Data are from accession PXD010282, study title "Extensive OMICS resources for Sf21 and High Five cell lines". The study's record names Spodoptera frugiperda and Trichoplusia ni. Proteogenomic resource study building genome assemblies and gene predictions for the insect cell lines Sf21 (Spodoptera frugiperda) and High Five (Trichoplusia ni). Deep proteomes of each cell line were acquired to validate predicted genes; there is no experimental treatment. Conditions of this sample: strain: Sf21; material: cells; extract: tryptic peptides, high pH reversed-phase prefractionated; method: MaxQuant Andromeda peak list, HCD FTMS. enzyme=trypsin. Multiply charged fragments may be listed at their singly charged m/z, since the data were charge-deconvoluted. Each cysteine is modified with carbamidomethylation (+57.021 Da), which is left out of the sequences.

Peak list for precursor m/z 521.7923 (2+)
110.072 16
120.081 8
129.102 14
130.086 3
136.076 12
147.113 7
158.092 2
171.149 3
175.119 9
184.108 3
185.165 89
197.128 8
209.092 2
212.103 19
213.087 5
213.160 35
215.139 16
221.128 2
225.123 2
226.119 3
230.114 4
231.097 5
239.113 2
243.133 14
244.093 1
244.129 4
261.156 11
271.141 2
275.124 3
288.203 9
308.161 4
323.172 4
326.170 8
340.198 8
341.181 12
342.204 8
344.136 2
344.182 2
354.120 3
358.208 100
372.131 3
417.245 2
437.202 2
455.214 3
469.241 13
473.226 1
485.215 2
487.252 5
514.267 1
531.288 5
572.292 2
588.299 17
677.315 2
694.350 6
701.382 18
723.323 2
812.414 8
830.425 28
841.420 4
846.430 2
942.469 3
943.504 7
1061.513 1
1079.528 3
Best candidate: VLEITEPNK - 0.99
Mods: none
Formula: C46H79N11O16
Bonds covered: 8 of 8
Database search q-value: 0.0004
Observed mass: 1041.570 Da
Fragment assignments:
147.11  y1
261.16  y2
358.21  y3
487.25  y4
244.13  y4(2+)
588.30  y5
701.38  y6
830.43  y7
943.50  y8
213.16  b2
342.20  b3
129.10  y1-H2O
130.09  y1-NH3
340.20  y3-H2O
341.18  y3-NH3
469.24  y4-H2O
812.41  y7-H2O
185.17  a2
184.11  int PN-CO
197.13  int IT-H2O
212.10  int PN
213.09  int TE-H2O
215.14  int IT
225.12  int LE-H2O
231.10  int TE
243.13  int LE
326.17  int EIT-H2O
344.18  int EIT
473.23  int EITE